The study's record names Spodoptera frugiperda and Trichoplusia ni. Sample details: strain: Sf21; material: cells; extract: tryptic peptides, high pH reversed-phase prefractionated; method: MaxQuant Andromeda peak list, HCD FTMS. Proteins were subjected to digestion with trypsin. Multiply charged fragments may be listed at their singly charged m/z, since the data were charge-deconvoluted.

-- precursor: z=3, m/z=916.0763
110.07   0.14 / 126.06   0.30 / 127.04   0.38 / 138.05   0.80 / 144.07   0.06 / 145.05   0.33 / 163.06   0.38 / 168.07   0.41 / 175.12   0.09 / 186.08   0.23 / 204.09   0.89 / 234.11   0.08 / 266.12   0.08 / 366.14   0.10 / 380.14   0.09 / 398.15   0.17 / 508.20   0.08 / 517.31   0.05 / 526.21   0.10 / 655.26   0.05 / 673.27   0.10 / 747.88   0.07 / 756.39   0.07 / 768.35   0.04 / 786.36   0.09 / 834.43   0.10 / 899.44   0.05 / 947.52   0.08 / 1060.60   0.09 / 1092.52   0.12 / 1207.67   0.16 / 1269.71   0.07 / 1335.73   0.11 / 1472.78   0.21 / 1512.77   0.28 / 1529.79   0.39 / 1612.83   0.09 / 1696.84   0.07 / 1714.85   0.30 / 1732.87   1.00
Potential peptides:
1) EMHQFLIN(+1216.42)QTLR (very likely)
Modifications: an N-glycan of composition HexNAc2Hex5 on N8 | Chemical formula: C113H184N22O54S | Calculated mass: 2745.2049 Da | Error: +0.8 ppm | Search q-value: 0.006 | Precursor neutral mass: 2745.207 Da
Peak identities:
y1	175.12
y4	517.31
y10	1269.71
b3	398.15
b4	526.21
b5	673.27
b6	786.36
b7	899.44
b3-H2O	380.14
b4-H2O	508.20
b5-H2O	655.26
b6-H2O	768.35
ox HexNAc fragment	138.05
ox HexNAc fragment	144.07
ox HexNAc-2H2O	168.07
ox HexNAc-H2O	186.08
ox HexNAc	204.09
ox HexHexNAc	366.14
Y0	1529.79
Y1	1732.87
internal HQ	266.12
imm H	110.07